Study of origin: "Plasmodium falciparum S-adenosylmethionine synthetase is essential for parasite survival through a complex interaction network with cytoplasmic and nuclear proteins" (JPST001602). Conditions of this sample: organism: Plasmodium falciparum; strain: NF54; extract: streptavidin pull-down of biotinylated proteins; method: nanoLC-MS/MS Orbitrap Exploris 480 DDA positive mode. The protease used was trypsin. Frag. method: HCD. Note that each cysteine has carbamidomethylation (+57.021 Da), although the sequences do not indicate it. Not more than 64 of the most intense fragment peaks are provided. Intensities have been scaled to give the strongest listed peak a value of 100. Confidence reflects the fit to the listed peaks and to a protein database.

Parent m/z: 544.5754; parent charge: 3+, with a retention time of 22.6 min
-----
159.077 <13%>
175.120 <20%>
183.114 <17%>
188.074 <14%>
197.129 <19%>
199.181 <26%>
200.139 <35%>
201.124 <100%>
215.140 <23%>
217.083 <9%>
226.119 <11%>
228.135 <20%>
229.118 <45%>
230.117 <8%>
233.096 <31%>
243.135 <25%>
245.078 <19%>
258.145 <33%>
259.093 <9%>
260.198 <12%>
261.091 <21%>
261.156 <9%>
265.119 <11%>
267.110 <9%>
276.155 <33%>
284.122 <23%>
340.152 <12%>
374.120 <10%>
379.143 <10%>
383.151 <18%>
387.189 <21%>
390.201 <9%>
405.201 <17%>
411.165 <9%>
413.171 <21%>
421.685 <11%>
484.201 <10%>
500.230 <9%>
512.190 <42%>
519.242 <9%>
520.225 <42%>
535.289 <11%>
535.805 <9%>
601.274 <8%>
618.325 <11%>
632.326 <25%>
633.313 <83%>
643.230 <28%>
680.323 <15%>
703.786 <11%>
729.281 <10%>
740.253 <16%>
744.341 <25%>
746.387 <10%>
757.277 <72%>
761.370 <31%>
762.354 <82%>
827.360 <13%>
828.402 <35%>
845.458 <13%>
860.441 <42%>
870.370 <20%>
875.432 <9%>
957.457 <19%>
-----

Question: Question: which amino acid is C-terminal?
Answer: Lysine, K.

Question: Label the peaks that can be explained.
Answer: 258.15 (y2-H2O) | 276.16 (y2) | 374.12 (DEE internal) | 379.14 (b6(2+)) | 383.15 (b3) | 387.19 (y3-H2O) | 405.20 (y3) | 484.20 (a4) | 512.19 (b4) | 520.23 (y4) | 633.31 (y5) | 643.23 (b5) | 729.28 (a6) | 740.25 (b6-NH3) | 744.34 (y6-H2O) | 757.28 (b6) | 762.35 (y6) | 870.37 (b7) | 875.43 (y7)

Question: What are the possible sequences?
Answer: MNHEMNIELDEEK
Confidence: 0.99

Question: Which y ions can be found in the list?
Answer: y2, y3, y4, y5, y6 and y7.

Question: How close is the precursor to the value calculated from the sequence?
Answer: The error is +4.7 ppm relative to the theoretical m/z of 544.5728.

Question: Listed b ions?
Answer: b3, b4, b5, b6 and b7.

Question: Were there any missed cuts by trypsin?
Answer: It has none.